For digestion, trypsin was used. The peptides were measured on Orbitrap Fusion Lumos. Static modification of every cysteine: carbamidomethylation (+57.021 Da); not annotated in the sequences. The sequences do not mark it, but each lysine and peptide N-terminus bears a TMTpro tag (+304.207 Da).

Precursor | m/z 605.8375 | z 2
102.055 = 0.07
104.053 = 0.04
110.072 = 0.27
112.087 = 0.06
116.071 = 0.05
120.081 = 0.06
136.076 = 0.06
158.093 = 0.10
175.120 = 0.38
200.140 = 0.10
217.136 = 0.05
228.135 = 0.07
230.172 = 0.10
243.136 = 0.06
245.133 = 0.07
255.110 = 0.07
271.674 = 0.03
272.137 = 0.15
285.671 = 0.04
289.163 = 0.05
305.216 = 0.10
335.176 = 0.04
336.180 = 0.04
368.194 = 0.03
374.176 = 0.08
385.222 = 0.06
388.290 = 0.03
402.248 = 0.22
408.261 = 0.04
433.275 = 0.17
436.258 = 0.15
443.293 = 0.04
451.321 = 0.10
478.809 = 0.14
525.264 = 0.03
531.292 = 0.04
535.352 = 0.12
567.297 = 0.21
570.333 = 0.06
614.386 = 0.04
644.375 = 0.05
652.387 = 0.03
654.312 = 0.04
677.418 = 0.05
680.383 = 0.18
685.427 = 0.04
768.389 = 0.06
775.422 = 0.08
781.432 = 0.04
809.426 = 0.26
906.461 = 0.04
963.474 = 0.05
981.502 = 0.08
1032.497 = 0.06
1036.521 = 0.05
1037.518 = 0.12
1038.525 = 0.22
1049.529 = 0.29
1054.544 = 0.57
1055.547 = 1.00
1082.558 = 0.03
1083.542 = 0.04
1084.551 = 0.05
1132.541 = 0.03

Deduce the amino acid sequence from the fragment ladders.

Taking the precursor at m/z 605.8375 with its charge of 2+, we get a neutral mass of 1209.660 Da.

y ions read from the C-terminal end; the starting point is water plus a proton (19.018):
y1 175.120: +156.102 = R
y2 289.163: +114.043 = N
y3 402.248: +113.085 = L/I
y4 531.292: +129.044 = E
y5 644.375: +113.083 = L/I
y6 775.422: +131.047 = M
Delta mass, final y ion to intact peptide (MH+): 435.25 = M with the terminal +304.21

The b series is read from the N-terminus and starts from a proton (1.007):
b1 436.258: +435.251 = M with the terminal +304.21
b2 567.297: +131.039 = M
b3 680.383: +113.086 = L/I
b4 809.426: +129.043 = E
From the last b ion up to MH+ less water: 383.23 = an open gap

Assigned peptide MMLELNR, theoretical mass 1209.653 Da. The ladders do not distinguish L from I.

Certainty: very strong, 99%
Peak labels: 102.055 [imm(E)] | 104.053 [imm(M)] | 112.087 [imm(R-NH3)] | 158.093 [y1-NH3] | 175.120 [y1] | 272.137 [y2-NH3] | 289.163 [y2] | 305.216 [intact tag] | 374.176 [int MLE] | 385.222 [y3-NH3] | 402.248 [y3] | 408.261 [a1] | 436.258 [b1] | 531.292 [y4] | 567.297 [b2] | 644.375 [y5] | 652.387 [a3] | 680.383 [b3] | 775.422 [y6] | 781.432 [a4] | 809.426 [b4]